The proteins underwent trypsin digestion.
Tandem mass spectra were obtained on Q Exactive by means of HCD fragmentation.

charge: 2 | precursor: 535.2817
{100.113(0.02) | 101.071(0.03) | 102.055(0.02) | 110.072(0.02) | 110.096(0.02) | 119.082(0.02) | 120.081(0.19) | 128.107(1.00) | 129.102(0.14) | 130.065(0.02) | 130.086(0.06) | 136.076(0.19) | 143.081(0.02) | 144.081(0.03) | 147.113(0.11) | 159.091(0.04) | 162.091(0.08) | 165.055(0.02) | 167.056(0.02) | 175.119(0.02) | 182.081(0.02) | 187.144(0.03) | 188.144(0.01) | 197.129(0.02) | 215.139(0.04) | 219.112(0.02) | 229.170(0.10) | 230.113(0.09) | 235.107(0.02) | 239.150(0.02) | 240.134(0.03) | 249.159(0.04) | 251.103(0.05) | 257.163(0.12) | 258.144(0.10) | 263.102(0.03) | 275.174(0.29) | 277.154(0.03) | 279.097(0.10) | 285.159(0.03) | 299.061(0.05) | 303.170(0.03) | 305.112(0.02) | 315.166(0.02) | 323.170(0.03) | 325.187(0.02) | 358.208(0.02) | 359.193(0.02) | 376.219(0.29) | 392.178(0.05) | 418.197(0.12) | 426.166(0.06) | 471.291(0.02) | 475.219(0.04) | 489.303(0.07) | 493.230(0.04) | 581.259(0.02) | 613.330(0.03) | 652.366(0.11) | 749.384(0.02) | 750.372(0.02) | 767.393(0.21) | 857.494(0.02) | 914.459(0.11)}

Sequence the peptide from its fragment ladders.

The precursor at m/z 535.2817 with charge 2+ has a neutral mass of 1068.549 Da.

y fragments, read from the C-terminus, starting with one water and one proton (19.018):
y1 147.113: +128.095 = K
y2 275.174: +128.061 = Q
y3 376.219: +101.045 = T
y4 489.303: +113.084 = L/I
y5 652.366: +163.063 = Y
y6 767.393: +115.027 = D
y7 914.459: +147.066 = F
Last y ion to whole peptide (MH+): 155.10 = L/I with the terminal +42.01

b fragments, read from the N-terminus, starting with one proton (1.007):
b? 303.170: +302.163 = a stretch that the mass alone does not identify
b? 418.197: +115.027 = D
b? 581.259: +163.062 = Y

Matched peptide: [Acetyl]-LFDYITQK. Calculated mass: 1068.549 Da. The steps do not tell L from I, so the letters chosen there are not shown by the ladders.

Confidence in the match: probable, 90%
Fragment assignments: 101.071 immonium Q; 120.081 immonium F; 128.107 a(1); 129.102 y(1)-18; 130.086 y(1)-17; 136.076 immonium Y; 147.113 y(1); 187.144 internal IT-28; 197.129 internal IT-18; 215.139 internal IT; 230.113 internal TQ; 235.107 internal FD-28; 249.159 internal YI-28; 251.103 internal DY-28; 257.163 y(2)-18; 258.144 y(2)-17; 263.102 internal FD; 275.174 y(2); 277.154 internal YI; 279.097 internal DY; 285.159 b(2)-18; 303.170 b(2); 358.208 y(3)-18; 359.193 y(3)-17; 376.219 y(3); 392.178 internal DYI; 418.197 b(3); 426.166 internal FDY; 471.291 y(4)-18; 489.303 y(4); 493.230 internal DYIT; 581.259 b(4); 652.366 y(5); 749.384 y(6)-18; 750.372 y(6)-17; 767.393 y(6); 914.459 y(7)